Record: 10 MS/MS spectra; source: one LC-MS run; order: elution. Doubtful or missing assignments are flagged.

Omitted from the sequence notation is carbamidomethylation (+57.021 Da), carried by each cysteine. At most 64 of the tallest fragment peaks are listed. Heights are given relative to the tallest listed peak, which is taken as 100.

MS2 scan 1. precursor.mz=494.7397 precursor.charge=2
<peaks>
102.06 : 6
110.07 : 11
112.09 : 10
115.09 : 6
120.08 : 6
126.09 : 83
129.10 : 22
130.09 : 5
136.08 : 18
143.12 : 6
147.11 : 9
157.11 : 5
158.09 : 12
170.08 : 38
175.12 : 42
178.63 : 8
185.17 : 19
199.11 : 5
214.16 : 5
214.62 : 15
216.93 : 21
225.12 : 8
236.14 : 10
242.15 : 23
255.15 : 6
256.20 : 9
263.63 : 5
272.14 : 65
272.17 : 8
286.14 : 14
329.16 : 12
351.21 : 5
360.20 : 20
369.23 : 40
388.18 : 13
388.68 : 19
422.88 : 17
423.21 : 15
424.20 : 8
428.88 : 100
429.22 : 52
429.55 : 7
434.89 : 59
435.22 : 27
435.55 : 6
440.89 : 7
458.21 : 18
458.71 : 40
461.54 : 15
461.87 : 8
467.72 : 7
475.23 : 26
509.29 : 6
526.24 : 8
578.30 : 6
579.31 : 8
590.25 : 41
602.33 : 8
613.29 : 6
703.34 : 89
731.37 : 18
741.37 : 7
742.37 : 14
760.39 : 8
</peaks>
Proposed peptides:
1. AK[Malonyl]LDDNAR (prob. 95%)
Molecular formula: C39H65N13O17
Precursor mass error: +2.7 ppm
Fragment ions: imm. R-NH3 = 112.09, y_1-H2O+ = 157.11, y_1-NH3+ = 158.09, y_1+ = 175.12, b_2+ = 286.14, y_3+ = 360.20, y_4+ = 475.23, y_5+ = 590.25, y_6+ = 703.34

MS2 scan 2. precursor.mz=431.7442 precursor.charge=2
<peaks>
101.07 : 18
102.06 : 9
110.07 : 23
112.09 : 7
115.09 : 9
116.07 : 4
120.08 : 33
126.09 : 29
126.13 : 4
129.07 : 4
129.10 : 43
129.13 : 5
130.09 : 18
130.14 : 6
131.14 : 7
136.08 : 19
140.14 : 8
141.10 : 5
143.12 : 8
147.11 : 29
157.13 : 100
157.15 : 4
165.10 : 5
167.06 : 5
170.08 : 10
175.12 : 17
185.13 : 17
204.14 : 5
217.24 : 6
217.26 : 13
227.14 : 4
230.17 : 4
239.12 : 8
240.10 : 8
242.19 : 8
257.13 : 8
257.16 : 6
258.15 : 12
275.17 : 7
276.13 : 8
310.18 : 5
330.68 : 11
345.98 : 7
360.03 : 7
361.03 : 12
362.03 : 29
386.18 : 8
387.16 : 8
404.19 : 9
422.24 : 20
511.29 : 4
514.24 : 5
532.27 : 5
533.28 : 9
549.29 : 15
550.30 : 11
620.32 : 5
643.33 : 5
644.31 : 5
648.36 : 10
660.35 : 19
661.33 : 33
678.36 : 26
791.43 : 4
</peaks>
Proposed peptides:
1. AIQQFQK (prob. 95%)
Molecular formula: C39H63N11O11
Precursor mass error: +3.5 ppm
Fragment ions: imm. Q = 101.07, imm. F = 120.08, y_1-H2O+ = 129.10, y_1-NH3+ = 130.09, y_1+ = 147.11, a_2+ = 157.13, b_2+ = 185.13, y_2-H2O+ = 257.16, y_2-NH3+ = 258.15, y_2+ = 275.17, QQF internal = 404.19, y_3+ = 422.24, y_4+ = 550.30, y_5-NH3+ = 661.33, y_5+ = 678.36, y_6+ = 791.43

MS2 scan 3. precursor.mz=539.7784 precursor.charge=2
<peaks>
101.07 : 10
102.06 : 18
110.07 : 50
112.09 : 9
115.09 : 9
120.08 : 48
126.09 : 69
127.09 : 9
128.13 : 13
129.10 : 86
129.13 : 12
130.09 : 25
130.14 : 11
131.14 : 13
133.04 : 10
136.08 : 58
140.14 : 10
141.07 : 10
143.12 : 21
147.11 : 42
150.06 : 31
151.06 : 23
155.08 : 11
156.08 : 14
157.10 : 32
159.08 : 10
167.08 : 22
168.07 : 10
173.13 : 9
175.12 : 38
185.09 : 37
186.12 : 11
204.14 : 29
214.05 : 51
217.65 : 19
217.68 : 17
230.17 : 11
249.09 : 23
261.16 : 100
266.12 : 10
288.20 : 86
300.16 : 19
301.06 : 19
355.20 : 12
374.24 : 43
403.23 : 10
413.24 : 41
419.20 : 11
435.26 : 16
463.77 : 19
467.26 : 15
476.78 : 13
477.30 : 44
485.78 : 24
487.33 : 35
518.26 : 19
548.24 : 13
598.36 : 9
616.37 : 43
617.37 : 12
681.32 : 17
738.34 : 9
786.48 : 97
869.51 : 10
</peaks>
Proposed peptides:
1. TM[Oxidation]K[Malonyl]ELLGGK (prob. 98%)
Molecular formula: C45H79N11O17S
Precursor mass error: +4.3 ppm
Fragment ions: imm. E = 102.06, y_1-H2O+ = 129.10, y_1-NH3+ = 130.09, y_1+ = 147.11, b_2-CH4SO+ = 185.09, y_2-H2O+ = 186.12, y_2+ = 204.14, b_2+ = 249.09, y_3+ = 261.16, y_4+ = 374.24, ELLG internal = 413.24, y_5+ = 487.33, y_6-H2O+ = 598.36, y_6+ = 616.37, y_6+ M+1 = 617.37

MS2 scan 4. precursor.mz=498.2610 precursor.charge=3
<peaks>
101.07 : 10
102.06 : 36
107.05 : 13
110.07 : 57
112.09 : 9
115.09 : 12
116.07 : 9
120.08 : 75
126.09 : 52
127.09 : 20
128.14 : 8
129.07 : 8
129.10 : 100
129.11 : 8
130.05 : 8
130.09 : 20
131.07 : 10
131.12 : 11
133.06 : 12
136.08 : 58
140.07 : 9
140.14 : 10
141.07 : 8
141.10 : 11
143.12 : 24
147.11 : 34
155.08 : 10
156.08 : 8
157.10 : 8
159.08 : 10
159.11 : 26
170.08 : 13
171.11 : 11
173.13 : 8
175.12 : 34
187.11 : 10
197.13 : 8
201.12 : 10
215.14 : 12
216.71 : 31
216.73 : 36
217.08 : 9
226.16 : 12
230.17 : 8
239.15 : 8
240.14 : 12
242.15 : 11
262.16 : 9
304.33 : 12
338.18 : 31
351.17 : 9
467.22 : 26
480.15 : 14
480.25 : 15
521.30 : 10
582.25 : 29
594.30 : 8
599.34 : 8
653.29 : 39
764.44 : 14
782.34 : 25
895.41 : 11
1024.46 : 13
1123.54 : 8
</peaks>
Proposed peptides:
1. LQKVELEADEYR (prob. 99%)
Molecular formula: C65H105N17O23
Precursor mass error: +2.8 ppm
Fragment ions: imm. Q = 101.07, imm. E = 102.06, imm. R-NH3 = 112.09, imm. R = 129.11, imm. Y = 136.08, y_1+ = 175.12, b_4-H2O++ = 226.16, b_2+ = 242.15, y_2+ = 338.18, y_3+ = 467.22, y_4+ = 582.25, y_5+ = 653.29, y_6+ = 782.34, y_7+ = 895.41, y_8+ = 1024.46, y_9+ = 1123.54

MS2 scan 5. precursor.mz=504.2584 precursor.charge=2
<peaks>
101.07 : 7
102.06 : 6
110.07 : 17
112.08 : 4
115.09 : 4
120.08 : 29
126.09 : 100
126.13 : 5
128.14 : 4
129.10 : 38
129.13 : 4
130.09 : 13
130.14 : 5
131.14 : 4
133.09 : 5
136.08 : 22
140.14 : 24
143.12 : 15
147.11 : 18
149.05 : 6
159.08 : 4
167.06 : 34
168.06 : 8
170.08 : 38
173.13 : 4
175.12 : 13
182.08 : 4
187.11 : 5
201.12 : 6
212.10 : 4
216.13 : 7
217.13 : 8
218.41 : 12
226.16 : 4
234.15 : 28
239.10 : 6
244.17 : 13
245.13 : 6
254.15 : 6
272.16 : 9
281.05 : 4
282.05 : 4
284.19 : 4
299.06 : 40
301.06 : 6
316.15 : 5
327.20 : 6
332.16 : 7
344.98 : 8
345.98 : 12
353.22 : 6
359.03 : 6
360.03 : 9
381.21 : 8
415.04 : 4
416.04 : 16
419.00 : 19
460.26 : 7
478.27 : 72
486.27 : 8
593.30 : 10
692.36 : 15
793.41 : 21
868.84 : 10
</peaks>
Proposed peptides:
1. K[Malonyl]TVDPFSK (prob. 98%)
Molecular formula: C45H70N10O16
Precursor mass error: +5.1 ppm
Fragment ions: imm. F = 120.08, y_1-H2O+ = 129.10, y_1-NH3+ = 130.09, y_1+ = 147.11, a_1+ = 187.11, y_2-H2O+ = 216.13, y_2+ = 234.15, b_2+ = 316.15, PFS internal = 332.16, y_4-H2O+ = 460.26, y_4+ = 478.27, y_5+ = 593.30, y_6+ = 692.36, y_7+ = 793.41

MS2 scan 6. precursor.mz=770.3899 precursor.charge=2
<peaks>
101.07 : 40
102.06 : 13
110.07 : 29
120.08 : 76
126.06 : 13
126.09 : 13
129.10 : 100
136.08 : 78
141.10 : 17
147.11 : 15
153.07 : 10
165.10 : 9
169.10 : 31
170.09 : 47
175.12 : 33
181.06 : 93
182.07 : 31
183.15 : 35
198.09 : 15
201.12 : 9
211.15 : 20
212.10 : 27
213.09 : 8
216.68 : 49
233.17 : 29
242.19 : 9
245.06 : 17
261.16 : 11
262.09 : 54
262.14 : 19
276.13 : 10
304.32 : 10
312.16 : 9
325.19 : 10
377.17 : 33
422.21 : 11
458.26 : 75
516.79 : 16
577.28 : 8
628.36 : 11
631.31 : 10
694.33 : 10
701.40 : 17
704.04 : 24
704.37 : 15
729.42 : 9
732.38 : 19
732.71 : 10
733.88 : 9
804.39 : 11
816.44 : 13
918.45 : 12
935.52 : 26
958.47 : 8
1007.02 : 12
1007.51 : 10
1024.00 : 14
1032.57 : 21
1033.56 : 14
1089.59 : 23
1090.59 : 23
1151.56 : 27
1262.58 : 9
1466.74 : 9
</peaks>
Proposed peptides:
1. IFQGDYSTGLPVDK (prob. 95%)
Molecular formula: C70H106N16O23
Precursor mass error: +2.3 ppm
Fragment ions: imm. Q = 101.07, imm. F = 120.08, y_1-H2O+ = 129.10, imm. Y = 136.08, y_1+ = 147.11, a_2+ = 233.17, b_2+ = 261.16, y_2+ = 262.14, PVD internal = 312.16, y_4+ = 458.26, y_6+ = 628.36, y_12-H2O++ = 631.31, y_7+ = 729.42, y_8+ = 816.44, y_11+ = 1151.56, y_12-NH3+ = 1262.58

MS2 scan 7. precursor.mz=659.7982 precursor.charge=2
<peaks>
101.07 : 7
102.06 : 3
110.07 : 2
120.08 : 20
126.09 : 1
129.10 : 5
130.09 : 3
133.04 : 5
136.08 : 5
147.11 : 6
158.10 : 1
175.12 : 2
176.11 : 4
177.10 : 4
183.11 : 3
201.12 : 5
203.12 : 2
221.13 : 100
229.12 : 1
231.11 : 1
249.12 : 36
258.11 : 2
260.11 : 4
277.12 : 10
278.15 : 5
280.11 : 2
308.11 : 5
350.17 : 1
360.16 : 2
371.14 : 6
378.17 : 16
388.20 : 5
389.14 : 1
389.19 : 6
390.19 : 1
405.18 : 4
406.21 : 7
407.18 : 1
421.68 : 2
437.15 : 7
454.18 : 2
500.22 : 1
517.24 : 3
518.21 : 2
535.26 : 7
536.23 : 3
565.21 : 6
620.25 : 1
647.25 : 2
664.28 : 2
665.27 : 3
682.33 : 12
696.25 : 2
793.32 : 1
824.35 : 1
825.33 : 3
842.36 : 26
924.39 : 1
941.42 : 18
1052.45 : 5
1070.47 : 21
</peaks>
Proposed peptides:
1. TFEVCFEQMK (prob. 99%)
Molecular formula: C58H87N13O18S2
Precursor mass error: +6.4 ppm
Fragment ions: imm. Q = 101.07, imm. E = 102.06, imm. F = 120.08, y_1-H2O+ = 129.10, y_1-NH3+ = 130.09, imm. C(cam) = 133.04, y_1+ = 147.11, EV-CO internal = 201.12, a_2+ = 221.13, EV internal = 229.12, b_2-H2O+ = 231.11, b_2+ = 249.12, EQ internal = 258.11, VC internal = 260.11, FE internal = 277.12, y_2+ = 278.15, CF-CO internal = 280.11, CF internal = 308.11, a_3+ = 350.17, b_3-H2O+ = 360.16, EVC-H2O internal = 371.14, b_3+ = 378.17, y_3-H2O+ = 388.20, EVC internal = 389.14, FEQ internal = 405.18, y_3+ = 406.21, VCF internal = 407.18, y_6++ = 421.68, CFE internal = 437.15, y_4-H2O+ = 517.24, y_4+ = 535.26, FEVC internal = 536.23, CFEQ internal = 565.21, y_5+ = 682.33, y_6-H2O+ = 824.35, y_6-NH3+ = 825.33, y_6+ = 842.36, y_7+ = 941.42, y_8-H2O+ = 1052.45, y_8+ = 1070.47

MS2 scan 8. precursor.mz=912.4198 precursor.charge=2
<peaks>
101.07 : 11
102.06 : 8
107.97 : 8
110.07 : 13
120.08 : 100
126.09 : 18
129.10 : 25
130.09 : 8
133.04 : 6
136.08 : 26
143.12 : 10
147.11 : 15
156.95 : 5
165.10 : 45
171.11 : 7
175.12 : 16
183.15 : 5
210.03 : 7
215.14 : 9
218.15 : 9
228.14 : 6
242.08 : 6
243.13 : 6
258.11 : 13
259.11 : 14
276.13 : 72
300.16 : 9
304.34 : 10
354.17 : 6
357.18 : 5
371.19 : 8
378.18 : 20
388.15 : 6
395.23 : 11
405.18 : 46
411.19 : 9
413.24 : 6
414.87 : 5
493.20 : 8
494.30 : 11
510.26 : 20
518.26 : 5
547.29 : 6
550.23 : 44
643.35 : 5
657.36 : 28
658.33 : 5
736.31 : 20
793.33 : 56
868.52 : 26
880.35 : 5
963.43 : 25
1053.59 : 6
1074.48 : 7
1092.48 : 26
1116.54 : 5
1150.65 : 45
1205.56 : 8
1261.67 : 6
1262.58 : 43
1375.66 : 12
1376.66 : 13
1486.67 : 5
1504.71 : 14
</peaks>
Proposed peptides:
1. FQELGLEK[Malonyl]GWGDCAK (prob. 99%)
Molecular formula: C80H118N20O27S
Precursor mass error: +3.0 ppm
Fragment ions: imm. Q = 101.07, imm. E = 102.06, imm. F = 120.08, y_1-H2O+ = 129.10, y_1-NH3+ = 130.09, imm. C(cam) = 133.04, y_1+ = 147.11, y_2+ = 218.15, b_2-NH3+ = 259.11, b_2+ = 276.13, ELG internal = 300.16, QEL internal = 371.19, y_3+ = 378.18, b_3-NH3+ = 388.15, b_3+ = 405.18, ELGL internal = 413.24, y_4+ = 493.20, b_4+ = 518.26, y_5+ = 550.23, y_6+ = 736.31, y_7+ = 793.33

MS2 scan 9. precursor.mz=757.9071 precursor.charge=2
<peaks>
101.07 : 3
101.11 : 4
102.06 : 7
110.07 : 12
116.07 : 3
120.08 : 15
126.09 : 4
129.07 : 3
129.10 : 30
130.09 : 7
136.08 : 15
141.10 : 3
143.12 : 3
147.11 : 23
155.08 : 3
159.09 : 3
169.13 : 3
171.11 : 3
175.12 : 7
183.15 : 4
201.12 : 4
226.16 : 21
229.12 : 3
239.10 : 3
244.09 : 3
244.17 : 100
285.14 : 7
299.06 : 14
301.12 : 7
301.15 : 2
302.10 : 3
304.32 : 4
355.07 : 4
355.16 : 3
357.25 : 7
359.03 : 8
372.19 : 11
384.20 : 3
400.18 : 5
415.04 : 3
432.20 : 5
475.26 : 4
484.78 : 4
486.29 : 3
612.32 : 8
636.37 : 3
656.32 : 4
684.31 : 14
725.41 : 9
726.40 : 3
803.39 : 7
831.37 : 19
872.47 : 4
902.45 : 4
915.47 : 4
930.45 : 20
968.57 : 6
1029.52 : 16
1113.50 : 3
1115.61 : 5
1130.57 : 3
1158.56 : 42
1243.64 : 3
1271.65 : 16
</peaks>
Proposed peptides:
1. AGDGVFHFVVEIPK (prob. 99%)
Molecular formula: C72H107N17O19
Precursor mass error: +4.4 ppm
Fragment ions: a_2+ = 101.07, imm. K = 101.11, imm. E = 102.06, imm. H = 110.07, imm. F = 120.08, b_2+ = 129.07, y_1-H2O+ = 129.10, y_1-NH3+ = 130.09, y_1+ = 147.11, VE-CO internal = 201.12, y_2-H2O+ = 226.16, VE internal = 229.12, b_3+ = 244.09, y_2+ = 244.17, FH internal = 285.14, b_4+ = 301.12, y_3+ = 357.25, a_5+ = 372.19, VFH internal = 384.20, b_5+ = 400.18, FHF internal = 432.20, FVVE internal = 475.26, y_8++ = 484.78, y_4+ = 486.29, y_11++ = 636.37, a_7+ = 656.32, b_7+ = 684.31, a_9+ = 902.45, b_9+ = 930.45, y_8+ = 968.57, b_10+ = 1029.52, a_11+ = 1130.57, b_11+ = 1158.56, a_12+ = 1243.64, b_12+ = 1271.65

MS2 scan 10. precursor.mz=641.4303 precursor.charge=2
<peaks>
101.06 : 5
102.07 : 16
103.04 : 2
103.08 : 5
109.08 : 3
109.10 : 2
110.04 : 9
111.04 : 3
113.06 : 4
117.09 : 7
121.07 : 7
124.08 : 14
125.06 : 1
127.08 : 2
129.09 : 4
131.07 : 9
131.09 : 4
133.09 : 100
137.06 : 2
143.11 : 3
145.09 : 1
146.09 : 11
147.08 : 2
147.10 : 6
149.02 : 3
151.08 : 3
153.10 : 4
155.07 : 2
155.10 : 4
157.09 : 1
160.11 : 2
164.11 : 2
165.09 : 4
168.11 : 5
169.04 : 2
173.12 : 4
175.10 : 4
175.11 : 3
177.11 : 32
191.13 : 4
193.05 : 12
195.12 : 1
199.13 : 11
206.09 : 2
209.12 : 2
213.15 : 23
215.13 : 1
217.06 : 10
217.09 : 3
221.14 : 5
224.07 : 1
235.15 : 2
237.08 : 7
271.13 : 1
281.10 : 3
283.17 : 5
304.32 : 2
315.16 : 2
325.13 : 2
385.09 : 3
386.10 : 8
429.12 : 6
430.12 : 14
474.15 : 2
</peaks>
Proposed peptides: none found

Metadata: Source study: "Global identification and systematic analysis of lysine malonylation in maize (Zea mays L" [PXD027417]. The specimen is from Zea mays. Sample conditions: strain: Qingnong-11; material: young leaves; time: four-leaf stage; setting: greenhouse, 25 °C; extract: anti-malonyllysine antibody enrichment of tryptic peptides. Digested with trypsin. How were the spectra acquired? On Q Exactive Plus, using HCD.